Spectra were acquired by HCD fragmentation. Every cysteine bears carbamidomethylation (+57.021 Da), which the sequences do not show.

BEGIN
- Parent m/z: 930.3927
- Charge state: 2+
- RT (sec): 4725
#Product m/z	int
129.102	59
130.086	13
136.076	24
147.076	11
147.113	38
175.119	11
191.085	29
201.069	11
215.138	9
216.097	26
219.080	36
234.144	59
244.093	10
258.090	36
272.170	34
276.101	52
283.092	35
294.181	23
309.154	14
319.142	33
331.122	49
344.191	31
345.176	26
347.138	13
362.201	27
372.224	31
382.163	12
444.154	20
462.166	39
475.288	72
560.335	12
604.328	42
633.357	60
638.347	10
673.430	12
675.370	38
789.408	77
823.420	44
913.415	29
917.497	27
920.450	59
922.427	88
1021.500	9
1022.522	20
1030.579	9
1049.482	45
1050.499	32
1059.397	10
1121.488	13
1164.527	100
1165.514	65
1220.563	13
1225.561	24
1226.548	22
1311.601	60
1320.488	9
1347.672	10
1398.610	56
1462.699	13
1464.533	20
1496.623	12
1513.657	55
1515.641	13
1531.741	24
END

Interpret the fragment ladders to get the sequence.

The precursor has m/z 930.3927 and charge 2+, which gives a neutral mass of 1858.771 Da.

y fragments, read from the C-terminus, starting with one water and one proton (19.018):
y1 147.113: +128.095 = K
y2 234.144: +87.031 = S
y3 362.201: +128.057 = Q
y4 475.288: +113.087 = L/I
y5 604.328: +129.040 = E
y6 675.370: +71.042 = A
y7 789.408: +114.038 = N
y8 920.450: +131.042 = M
y9 1049.482: +129.032 = E
y10 1164.527: +115.045 = D
y11 1311.601: +147.074 = F
y13 1513.657: +202.056 = maybe D + S; order not shown
What remains between the final y ion and the whole peptide (MH+)? 346.12 = maybe C(+57.02) + W; order not shown

Series: b; read from: N-terminus; start: a proton (1.007):
b2 219.080: +218.073 = maybe A + M(+15.99), or M + S; order not shown
b3 276.101: +57.021 = G
b4 347.138: +71.037 = A
b5 462.166: +115.028 = D

Across the two ladders, b 462.166 to the complement of y 1311.601: 87.02 = S

What the steps support is (218.073 Da)GADSFDEMNAELQSK; they leave the rest open. Read L as L or I.

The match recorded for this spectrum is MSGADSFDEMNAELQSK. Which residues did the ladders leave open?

MS accounts for the 218.073 gap (calc. 218.073).
The whole peptide comes to 1858.771 Da, against 1858.771 measured.

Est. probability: 0.99
Matched peaks: y1-H2O (129.102), y1-NH3 (130.086), y1 (147.113), a2 (191.085), b2-H2O (201.069), internal QS (216.097), b2 (219.080), y2 (234.144), internal GAD (244.093), b3-H2O (258.090), b3 (276.101), a4 (319.142), internal SGAD (331.122), y3-H2O (344.191), y3-NH3 (345.176), b4 (347.138), y3 (362.201), b5-H2O (444.154), b5 (462.166), y4 (475.288), y5 (604.328), y6 (675.370), y7 (789.408), y8 (920.450), y9 (1049.482), y10 (1164.527), y11 (1311.601), y12 (1398.610), y13-NH3 (1496.623), y13 (1513.657)